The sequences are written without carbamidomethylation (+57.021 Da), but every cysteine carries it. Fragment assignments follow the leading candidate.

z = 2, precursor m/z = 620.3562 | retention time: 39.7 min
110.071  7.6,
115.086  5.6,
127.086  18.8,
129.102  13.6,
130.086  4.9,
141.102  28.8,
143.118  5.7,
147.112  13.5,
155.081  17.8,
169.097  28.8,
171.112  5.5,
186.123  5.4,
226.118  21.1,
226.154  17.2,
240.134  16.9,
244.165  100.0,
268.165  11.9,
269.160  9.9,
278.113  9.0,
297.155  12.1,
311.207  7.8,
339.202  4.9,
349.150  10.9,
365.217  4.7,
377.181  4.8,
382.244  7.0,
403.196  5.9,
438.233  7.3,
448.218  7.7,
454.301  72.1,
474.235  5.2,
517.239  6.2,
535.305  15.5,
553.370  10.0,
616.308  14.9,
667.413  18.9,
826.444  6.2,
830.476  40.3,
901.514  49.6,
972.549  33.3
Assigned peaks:
  147.11 y1
  244.17 y2
  454.30 y4
  553.37 y5
  667.41 y6
  830.48 y7
  901.51 y8
  972.55 y9
  535.31 y10^2
  171.11 b2
  268.17 b3
  339.20 b4
  129.10 y1-H2O
  130.09 y1-NH3
  226.15 y2-H2O
  143.12 a2
  311.21 a4
  127.09 GP-CO internal
  141.10 PA-CO internal
  155.08 GP internal
  169.10 PA internal
  226.12 GPA internal
  240.13 PAA internal
  278.11 YN internal
  297.16 GPAA internal
  349.15 AYN internal
  377.18 YNV internal
  403.20 PAAY internal
  448.22 AYNV internal
  474.24 YNVP internal
  517.24 PAAYN internal
  616.31 PAAYNV internal
Top candidate: LGPAAYNVPLPK, 0.99
Precursor mass error: -3.6 ppm; Matched intensity: 92%; Bond coverage: 9 of 11; Species: Homo sapiens; Precursor neutral mass: 1238.698 Da

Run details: The biological material was derived from Homo sapiens. Recorded for this sample: clinical group: histologically normal; time: adult; material: liver; extract: basic reversed-phase peptide fractionation; method: basic reversed-phase fractionation, LTQ Orbitrap Velos; fraction: 17. Fragmented by HCD.